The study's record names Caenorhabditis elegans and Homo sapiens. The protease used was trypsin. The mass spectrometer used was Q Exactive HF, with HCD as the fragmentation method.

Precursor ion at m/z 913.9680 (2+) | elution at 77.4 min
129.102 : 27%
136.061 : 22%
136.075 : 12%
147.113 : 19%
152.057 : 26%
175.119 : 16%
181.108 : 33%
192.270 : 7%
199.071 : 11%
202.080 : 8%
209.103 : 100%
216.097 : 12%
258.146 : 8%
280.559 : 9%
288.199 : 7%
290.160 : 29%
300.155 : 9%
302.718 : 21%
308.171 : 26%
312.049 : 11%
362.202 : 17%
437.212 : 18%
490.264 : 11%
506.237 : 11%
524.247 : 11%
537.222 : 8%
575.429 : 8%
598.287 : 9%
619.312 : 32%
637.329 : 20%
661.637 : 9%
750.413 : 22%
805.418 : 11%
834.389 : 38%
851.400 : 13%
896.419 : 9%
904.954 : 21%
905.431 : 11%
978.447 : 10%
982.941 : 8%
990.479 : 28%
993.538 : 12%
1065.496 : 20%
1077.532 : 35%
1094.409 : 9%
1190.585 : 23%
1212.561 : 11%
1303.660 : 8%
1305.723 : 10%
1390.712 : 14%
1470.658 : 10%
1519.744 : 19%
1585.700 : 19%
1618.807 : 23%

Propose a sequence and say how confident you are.
HAVESLLSGVSQEQSQK, probability 0.99

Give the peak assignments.
129.102 y1-18, 147.113 y1, 181.108 a2, 209.103 b2, 216.097 internal SQ, 258.146 y2-17, 290.160 b3-18, 300.155 internal AVE, 308.171 b3, 362.202 y3, 437.212 b4, 490.264 y4, 506.237 b5-18, 524.247 b5, 619.312 y5, 637.329 b6, 750.413 b7, 834.389 y7, 904.954 prec-18^2, 990.479 y9, 993.538 b10, 1077.532 y10, 1190.585 y11, 1303.660 y12, 1390.712 y13, 1519.744 y14, 1618.807 y15

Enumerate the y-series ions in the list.
y1, y3, y4, y5, y7, y9, y10, y11, y12, y13, y14 and y15.

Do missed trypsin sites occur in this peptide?
No, none.